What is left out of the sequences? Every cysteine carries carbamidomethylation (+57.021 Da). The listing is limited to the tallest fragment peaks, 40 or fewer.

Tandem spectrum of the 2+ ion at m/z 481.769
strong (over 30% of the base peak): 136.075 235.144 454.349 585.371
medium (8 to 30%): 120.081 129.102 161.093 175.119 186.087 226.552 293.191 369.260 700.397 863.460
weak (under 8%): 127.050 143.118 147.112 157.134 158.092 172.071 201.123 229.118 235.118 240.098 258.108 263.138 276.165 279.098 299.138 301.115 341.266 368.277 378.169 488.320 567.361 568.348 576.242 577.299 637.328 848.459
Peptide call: VYDPSILR
Chance of being right: 0.99
Modified residues: none; Formula: C44H71N11O13; Calculated monoisotopic mass: 961.5233 Da; Share of listed intensity explained: 56%; Bond coverage: 5 of 7; Protein match: Uracil permease (CBS1_04380, A0ABX5QRL9); Residues: 307-314
Annotation: {"imm. Y": 136.075, "y1-NH3": 158.092, "y1": 175.119, "internal SI": 201.123, "a2": 235.144, "b2": 263.138, "internal YD": 279.098, "y5^2": 293.191, "b3": 378.169, "y4": 488.320, "y5-H2O": 567.361, "y5-NH3": 568.348, "y5": 585.371, "y6": 700.397, "y7": 863.460}

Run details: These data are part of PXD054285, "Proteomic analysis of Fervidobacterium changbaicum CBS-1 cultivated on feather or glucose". The sample analysed here came from Fervidobacterium changbaicum. Sample conditions: strain: CBS-1; genome: CP026721. Peptides were produced with trypsin as the protease. The experiment used Orbitrap Exploris 480 as its mass spectrometer.